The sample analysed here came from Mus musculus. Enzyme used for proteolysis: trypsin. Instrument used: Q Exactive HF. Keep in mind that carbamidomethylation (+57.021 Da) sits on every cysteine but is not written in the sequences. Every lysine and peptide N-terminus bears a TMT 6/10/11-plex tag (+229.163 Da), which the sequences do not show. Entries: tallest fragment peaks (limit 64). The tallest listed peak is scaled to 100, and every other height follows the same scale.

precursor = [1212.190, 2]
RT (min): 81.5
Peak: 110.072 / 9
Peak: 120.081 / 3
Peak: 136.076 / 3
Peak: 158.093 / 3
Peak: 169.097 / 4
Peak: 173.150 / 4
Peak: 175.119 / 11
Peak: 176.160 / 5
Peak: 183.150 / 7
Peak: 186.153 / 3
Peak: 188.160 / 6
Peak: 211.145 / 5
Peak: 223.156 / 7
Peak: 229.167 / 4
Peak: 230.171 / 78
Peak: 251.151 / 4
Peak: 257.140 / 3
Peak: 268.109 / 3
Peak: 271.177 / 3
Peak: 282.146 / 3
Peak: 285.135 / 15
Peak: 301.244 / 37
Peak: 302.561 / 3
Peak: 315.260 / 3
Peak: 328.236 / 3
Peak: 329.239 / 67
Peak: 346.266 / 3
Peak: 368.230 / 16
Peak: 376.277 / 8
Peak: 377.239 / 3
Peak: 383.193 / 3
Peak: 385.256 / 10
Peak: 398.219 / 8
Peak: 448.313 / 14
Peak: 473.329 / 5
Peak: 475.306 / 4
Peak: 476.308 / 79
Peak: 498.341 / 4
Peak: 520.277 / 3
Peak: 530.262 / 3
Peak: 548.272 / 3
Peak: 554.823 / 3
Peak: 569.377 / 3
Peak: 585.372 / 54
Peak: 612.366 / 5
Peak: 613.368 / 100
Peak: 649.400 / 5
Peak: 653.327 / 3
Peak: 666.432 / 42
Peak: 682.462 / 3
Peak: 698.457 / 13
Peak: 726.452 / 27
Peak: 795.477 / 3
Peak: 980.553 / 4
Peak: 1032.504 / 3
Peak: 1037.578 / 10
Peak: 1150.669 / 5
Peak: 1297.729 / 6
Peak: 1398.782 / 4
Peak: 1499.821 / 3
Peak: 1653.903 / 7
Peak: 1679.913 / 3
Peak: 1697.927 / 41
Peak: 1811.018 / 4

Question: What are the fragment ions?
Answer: y(1) (175.119), y(3) (385.256), y(4) (498.341), y(5) (569.377), y(6) (666.432), y(7) (795.477), y(9) (980.553), y(10) (1037.578), y(11) (1150.669), y(12) (1297.729), y(13) (1398.782), y(14) (1499.821), y(16) (1697.927), y(17) (1811.018), b(1) (329.239), b(2) (476.308), b(3) (613.368), b(4) (726.452), y(1)-17 (158.093), y(2)-17 (271.177), y(3)-17 (368.230), y(6)-17 (649.400), y(16)-18 (1679.913), a(1) (301.244), a(2) (448.313), a(3) (585.372), a(4) (698.457), int PA (169.097), int LP-28 (183.150), int LP (211.145), int HL-28 (223.156), int HL (251.151), int FH-28 (257.140), int FH (285.135), int FHL (398.219), int PTTTF (548.272), Imm-H (110.072), Imm-F (120.081), tag ion (230.171)

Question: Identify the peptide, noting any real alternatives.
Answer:
  VFHLPTTTFIGGQEPALPLR [firm, 99%]

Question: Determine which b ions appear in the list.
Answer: b1, b2, b3 and b4.

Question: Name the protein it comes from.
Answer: 2-oxoglutarate dehydrogenase complex component E1 (Ogdh, Q60597), residues 185 to 204.